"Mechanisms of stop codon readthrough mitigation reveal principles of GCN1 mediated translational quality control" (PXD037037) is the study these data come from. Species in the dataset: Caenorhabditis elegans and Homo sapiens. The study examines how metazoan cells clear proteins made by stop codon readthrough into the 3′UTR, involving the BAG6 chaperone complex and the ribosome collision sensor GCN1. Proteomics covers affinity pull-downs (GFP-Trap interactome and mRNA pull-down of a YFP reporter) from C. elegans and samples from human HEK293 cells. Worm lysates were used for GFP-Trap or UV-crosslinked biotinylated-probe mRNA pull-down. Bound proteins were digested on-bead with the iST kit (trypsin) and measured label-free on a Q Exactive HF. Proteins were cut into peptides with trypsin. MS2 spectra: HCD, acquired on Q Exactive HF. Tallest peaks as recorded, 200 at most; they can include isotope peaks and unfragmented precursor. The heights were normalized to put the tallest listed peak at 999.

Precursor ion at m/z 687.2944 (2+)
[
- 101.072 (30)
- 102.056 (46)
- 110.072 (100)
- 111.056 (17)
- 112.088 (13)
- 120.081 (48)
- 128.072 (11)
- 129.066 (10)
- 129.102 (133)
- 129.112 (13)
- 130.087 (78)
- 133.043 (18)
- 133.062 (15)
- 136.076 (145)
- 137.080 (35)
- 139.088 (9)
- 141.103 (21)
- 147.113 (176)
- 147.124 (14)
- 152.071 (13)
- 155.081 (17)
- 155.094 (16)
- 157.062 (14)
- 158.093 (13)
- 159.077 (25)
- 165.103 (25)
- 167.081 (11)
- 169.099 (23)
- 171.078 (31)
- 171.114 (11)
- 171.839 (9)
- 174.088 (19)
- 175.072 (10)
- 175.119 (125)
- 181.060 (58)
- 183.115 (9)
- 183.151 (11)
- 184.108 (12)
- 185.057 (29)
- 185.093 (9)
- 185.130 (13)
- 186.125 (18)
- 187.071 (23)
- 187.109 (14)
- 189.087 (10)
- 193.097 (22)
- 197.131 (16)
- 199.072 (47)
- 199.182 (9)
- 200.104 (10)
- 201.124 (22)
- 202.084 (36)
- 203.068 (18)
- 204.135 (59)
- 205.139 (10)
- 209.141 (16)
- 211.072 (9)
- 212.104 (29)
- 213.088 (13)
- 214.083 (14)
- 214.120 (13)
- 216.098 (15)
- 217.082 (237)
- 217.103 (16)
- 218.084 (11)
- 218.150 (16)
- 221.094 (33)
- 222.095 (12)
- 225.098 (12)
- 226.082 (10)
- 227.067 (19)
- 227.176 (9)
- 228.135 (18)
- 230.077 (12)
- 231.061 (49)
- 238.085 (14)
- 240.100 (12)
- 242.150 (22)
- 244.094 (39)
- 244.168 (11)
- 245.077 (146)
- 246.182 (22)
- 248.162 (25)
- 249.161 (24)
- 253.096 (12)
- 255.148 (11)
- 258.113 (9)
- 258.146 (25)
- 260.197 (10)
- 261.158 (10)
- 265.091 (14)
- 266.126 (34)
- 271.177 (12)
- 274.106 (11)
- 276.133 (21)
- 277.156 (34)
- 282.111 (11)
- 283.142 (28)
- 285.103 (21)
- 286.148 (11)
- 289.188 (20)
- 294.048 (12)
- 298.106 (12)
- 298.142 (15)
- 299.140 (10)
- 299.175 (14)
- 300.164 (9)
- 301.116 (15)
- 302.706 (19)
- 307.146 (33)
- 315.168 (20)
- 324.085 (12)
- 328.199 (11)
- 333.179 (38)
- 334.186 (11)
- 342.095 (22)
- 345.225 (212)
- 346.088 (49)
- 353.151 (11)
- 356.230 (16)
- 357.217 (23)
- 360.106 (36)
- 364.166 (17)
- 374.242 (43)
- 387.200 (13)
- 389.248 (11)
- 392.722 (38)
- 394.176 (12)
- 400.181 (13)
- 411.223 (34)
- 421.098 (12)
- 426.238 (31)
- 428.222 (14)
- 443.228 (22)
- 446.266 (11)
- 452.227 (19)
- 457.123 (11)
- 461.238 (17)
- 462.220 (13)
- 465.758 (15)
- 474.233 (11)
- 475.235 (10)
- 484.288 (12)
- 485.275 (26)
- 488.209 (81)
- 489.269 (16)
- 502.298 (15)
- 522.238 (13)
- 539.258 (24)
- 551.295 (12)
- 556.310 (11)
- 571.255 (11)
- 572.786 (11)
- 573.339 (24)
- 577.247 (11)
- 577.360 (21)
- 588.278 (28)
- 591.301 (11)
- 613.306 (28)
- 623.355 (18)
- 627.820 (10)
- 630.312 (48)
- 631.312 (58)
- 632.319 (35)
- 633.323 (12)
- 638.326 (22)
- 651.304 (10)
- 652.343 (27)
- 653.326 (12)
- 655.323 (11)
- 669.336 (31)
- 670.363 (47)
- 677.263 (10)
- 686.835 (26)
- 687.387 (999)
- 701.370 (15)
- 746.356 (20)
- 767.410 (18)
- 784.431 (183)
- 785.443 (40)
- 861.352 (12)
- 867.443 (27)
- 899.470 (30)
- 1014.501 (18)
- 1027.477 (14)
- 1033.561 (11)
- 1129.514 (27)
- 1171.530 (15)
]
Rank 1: DEDDDPNAQQVK
Posterior probability: 99%
Chemical formula: C54H84N16O26 | Monoisotopic mass: 1372.5743 Da | Precursor error: -0.0 ppm | Share of listed intensity explained: 27% | Backbone bonds with an ion: 9 of 11 | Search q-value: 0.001 | Taxon: Caenorhabditis elegans
Fragment annotation: Q immonium = 101.072 | E immonium = 102.056 | y1-H2O = 129.102 | y1-NH3 = 130.087 | y1 = 147.113 | a2 = 217.082 | a2 M+1 = 218.084 | b2-H2O = 227.067 | b2 = 245.077 | y2 = 246.182 | internal-PNA = 283.142 | b3-H2O = 342.095 | internal-DDD = 346.088 | y3-H2O = 356.230 | y3-NH3 = 357.217 | b3 = 360.106 | y3 = 374.242 | y7^2 = 392.722 | b4-H2O = 457.123 | y4-H2O = 484.288 | y4-NH3 = 485.275 | y4 = 502.298 | internal-PNAQQ = 539.258 | y5-NH3 = 556.310 | y5 = 573.339 | internal-PNAQQV = 638.326 | y6-NH3 = 670.363 | y7-NH3 = 767.410 | y7 = 784.431 | y8 = 899.470 | y9 = 1014.501 | y10 = 1129.514